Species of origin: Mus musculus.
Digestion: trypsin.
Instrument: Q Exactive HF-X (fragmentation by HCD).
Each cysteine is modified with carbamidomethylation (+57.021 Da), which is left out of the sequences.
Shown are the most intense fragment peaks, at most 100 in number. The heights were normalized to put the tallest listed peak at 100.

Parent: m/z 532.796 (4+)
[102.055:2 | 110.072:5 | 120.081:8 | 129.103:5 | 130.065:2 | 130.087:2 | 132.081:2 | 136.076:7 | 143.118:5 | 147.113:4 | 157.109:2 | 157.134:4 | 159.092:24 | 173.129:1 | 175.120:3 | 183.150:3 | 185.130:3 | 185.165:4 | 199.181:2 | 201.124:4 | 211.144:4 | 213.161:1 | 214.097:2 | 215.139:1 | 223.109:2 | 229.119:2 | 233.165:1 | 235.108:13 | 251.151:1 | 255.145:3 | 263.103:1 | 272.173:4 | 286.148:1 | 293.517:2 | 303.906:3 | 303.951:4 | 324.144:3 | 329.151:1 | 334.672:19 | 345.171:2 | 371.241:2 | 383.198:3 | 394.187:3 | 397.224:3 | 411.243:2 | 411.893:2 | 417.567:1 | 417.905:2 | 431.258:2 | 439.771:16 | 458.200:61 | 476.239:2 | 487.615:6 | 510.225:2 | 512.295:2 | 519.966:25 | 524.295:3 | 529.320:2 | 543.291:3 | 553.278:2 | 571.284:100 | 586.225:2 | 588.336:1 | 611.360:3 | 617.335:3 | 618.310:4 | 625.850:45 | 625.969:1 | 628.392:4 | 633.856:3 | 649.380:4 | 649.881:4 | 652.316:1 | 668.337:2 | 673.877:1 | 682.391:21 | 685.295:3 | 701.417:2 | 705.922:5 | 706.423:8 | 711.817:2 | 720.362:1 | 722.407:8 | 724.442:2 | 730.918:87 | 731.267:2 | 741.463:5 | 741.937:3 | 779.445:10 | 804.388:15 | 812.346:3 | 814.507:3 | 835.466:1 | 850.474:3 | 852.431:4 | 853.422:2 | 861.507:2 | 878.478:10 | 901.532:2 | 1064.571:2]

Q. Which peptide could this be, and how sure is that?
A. REGDLPPLWWHIVTRPR (secure, 99%)

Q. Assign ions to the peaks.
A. 571.284 -> b5+, 730.918 -> y11++, 458.200 -> b4+, 625.850 -> y9++, 519.966 -> y12+++, 159.092 -> Imm-W, 682.391 -> y10++, 334.672 -> b6++, 439.771 -> y7++, 878.478 -> b8+, 779.445 -> y12++, 722.407 -> y11-NH3++, 487.615 -> y11+++, 110.072 -> Imm-H, 272.173 -> y2+, 628.392 -> y5+, 211.144 -> int(LP), 201.124 -> int(VT), 185.165 -> int(IV-CO), 183.150 -> int(LP-CO), 524.295 -> y8-NH3++, 383.198 -> b7++, 611.360 -> y5-NH3+, 850.474 -> a8+, 255.145 -> y2-NH3+, 175.120 -> y1+, 397.224 -> int(PLW), 617.335 -> y9-NH3++, 543.291 -> a5+, 324.144 -> int(WH), 371.241 -> y6++, 431.258 -> y7-NH3++, 411.243 -> y3-NH3+, 512.295 -> y4-NH3+, 229.119 -> int(DL), 157.109 -> y1-H2O+, 510.225 -> int(WWH), 861.507 -> y7-NH3+, 724.442 -> y6-NH3+, 529.320 -> y4+, 553.278 -> b5-H2O+, 668.337 -> b6+, 293.517 -> y7+++, 417.905 -> y9+++ iso1, 102.055 -> Imm-E, 213.161 -> int(IV), 720.362 -> int(PLWWH), 673.877 -> y10-NH3++, 251.151 -> int(HI), 417.567 -> y9+++, 173.129 -> int(VT-CO)

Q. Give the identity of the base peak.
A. The peak at m/z 571.284 is b5+: the first 5 residues (REGDL), charge 1+.

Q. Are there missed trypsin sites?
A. It contains 1, located after R1.

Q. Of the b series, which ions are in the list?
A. b4, b5, b6, b7 and b8.